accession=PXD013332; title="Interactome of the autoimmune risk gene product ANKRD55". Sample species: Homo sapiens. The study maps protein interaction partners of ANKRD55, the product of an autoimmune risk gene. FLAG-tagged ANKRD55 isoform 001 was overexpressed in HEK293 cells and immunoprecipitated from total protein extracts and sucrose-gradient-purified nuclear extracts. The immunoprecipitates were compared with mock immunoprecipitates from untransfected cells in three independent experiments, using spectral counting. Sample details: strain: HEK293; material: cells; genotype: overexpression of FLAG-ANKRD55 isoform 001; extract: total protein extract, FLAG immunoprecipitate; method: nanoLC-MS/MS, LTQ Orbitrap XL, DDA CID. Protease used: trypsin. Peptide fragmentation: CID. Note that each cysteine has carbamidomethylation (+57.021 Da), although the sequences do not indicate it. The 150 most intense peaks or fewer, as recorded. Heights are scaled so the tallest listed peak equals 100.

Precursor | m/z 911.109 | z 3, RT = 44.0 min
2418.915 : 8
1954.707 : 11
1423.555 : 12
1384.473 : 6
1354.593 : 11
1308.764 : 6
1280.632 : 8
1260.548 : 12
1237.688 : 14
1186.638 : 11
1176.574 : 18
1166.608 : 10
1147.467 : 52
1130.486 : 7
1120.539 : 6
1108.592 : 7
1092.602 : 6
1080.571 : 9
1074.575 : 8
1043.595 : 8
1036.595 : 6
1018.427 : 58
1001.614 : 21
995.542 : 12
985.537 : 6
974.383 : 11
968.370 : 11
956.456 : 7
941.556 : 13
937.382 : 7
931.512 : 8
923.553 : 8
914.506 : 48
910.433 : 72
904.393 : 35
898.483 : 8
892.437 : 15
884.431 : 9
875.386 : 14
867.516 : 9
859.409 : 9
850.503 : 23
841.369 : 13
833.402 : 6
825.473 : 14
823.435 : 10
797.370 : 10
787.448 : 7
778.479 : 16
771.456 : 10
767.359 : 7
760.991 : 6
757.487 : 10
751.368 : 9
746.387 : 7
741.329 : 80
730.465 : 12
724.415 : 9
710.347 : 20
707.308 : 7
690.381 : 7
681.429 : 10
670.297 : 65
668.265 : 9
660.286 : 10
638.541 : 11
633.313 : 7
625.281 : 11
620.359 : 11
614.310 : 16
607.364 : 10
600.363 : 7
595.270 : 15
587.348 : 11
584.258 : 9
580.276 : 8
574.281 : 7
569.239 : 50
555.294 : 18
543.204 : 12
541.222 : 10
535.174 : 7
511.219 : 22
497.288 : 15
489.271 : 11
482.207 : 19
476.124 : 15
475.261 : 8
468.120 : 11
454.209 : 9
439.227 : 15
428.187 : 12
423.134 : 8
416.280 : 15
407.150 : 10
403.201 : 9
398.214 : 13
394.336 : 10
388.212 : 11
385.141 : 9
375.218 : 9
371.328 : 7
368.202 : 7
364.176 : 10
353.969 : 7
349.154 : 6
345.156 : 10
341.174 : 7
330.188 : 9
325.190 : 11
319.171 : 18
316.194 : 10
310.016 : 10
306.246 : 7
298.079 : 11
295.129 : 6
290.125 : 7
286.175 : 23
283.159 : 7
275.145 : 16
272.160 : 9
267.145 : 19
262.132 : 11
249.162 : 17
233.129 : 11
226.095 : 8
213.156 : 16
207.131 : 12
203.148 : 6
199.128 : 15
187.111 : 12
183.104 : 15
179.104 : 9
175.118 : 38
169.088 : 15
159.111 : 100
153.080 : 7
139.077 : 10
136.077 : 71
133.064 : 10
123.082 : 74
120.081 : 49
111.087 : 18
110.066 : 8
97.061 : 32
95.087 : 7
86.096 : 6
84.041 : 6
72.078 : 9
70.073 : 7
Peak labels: 175.12 = y1 +R, 319.17 = y3 +GS, 482.21 = y4 +M(diox), 569.24 = y5 +S, 741.33 = y7 +AT, 904.39 = y8 +Y, 1018.43 = y9 +N, 1147.47 = y10 +E, 1260.55 = y11 +L, 187.11 = b2 +SV, 286.18 = b3 +V, 1108.59 = b13, 159.11 = a2, 272.16 = internal ALS, 439.23 = internal PGGGAV, 72.08 = immonium V, 86.10 = immonium L/I, 136.08 = immonium Y
Proposed peptides:
  SVVPGGGAVEAALSIYLENYATSM(diox)GSR (prob. 40%)
  another sequence or form (prob. 60%)
Neutral mass: 2730.305 Da